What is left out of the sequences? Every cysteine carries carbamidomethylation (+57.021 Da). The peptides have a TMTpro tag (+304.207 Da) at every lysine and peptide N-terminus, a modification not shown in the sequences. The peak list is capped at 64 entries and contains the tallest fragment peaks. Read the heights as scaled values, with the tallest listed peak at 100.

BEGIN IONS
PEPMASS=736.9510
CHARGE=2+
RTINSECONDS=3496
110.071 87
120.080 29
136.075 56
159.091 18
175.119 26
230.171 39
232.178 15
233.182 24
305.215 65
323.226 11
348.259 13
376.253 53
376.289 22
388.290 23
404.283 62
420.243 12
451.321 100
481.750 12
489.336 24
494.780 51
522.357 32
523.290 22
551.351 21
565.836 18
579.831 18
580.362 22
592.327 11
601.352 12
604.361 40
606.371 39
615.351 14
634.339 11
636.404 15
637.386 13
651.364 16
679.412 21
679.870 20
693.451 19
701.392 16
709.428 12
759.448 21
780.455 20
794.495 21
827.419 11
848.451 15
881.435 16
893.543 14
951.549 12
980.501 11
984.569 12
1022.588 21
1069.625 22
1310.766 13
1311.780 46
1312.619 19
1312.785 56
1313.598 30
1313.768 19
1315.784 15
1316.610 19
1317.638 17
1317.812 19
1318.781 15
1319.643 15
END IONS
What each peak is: {"y1 +K": 451.321, "y2 +A": 522.357, "y3 +D": 637.386, "y6 +FTV": 984.569, "b1 +A": 376.253, "b2 +I": 489.336, "b3 +F": 636.404, "b6 +TVD": 951.549, "b7 +A": 1022.588, "a1": 348.259, "immonium F": 120.080, "whole tag": 305.215}
Leading candidate: AIFTVDAK
Conf.: 98%
Close rivals: none close
PTMs: only the fixed ones | Formula: C56[13C]14H115N11[15N]4O18 | Theoretical neutral mass: 1471.8896 Da | Precursor error: -1.4 ppm | Cleavages seen: 6 of 7 | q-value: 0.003 | Protein: PAS domain-containing serine/threonine-protein kinase (PASK, Q96RG2) | Protein positions: 133-140 | Protein's organism: Homo sapiens | Neutral mass: 1471.887 Da | Residues whose order the peaks leave open: T4-V5

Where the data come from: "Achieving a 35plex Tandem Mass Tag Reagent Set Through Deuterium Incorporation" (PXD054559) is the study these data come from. Derived from Homo sapiens. Sample conditions: material: cells. Digested with trypsin. The technique used to fragment the peptides was HCD.